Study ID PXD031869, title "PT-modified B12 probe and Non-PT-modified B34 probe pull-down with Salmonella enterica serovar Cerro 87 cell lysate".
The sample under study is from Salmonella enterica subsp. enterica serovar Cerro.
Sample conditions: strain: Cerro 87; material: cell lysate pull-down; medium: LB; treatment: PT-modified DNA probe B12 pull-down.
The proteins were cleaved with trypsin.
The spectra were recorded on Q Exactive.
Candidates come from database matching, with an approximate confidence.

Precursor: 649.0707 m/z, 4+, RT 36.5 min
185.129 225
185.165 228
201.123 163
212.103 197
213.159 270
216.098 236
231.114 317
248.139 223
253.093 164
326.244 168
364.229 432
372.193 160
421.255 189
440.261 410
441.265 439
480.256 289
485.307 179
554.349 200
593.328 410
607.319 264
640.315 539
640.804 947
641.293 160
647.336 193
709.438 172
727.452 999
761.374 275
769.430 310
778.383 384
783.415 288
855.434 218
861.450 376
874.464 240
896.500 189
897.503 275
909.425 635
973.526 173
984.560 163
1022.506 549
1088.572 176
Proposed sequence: TNYDHPNAMDHSLLFQHLQALK
Certainty: 60%
Fragment matches:
b2 216.098
y6 709.438
y8 984.560